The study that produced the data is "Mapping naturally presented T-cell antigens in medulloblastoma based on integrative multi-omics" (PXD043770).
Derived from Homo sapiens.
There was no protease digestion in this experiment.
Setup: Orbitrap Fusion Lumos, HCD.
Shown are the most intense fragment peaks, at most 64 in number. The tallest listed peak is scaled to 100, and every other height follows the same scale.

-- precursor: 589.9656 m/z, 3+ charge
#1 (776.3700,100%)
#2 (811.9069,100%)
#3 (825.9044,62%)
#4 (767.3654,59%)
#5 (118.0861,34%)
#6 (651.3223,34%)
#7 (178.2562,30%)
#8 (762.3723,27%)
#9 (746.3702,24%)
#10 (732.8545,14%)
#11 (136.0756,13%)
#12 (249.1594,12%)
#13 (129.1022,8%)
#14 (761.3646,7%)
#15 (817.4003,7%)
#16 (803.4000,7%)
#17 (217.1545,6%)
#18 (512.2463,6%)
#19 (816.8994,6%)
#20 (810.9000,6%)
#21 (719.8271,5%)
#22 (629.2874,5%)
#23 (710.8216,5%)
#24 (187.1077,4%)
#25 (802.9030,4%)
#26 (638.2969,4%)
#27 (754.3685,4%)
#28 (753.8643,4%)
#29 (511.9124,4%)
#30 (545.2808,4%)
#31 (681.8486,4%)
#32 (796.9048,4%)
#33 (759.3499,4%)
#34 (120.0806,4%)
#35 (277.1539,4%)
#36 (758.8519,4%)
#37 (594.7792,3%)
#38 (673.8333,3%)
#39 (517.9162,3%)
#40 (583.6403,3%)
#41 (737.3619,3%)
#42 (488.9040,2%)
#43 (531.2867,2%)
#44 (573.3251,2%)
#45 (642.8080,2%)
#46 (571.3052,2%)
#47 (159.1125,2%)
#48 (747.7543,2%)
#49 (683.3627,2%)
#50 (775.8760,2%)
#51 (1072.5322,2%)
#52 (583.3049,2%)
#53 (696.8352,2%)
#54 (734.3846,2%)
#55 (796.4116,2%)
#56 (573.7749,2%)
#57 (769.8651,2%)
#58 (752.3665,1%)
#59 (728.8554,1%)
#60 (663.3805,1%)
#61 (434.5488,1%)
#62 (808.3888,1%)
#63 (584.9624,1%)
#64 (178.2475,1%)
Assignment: LYEYARRHPDYSVV
Posterior probability: 99%
Runners-up: none found
PTMs: none | Molecular formula: C81H118N22O23 | Precursor error: +0.5 ppm | Bond coverage: 7 of 13 | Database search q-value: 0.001
Peak identities: b12(2+) at 776.3700, b13(2+) at 825.9044, b12-18(2+) at 767.3654, y1 at 118.0861, b10(2+) at 651.3223, y12(2+) at 746.3702, b11(2+) at 732.8545, Imm-Y at 136.0756, a2 at 249.1594, b13-18(2+)+i at 817.4003, y2 at 217.1545, b13-18(2+) at 816.8994, internal SV at 187.1077, b8(2+) at 545.2808, y11(2+) at 681.8486, b2 at 277.1539, y12-18(2+) at 737.3619, b10-17(2+) at 642.8080, internal SV-28 at 159.1125, b8-17 at 1072.5322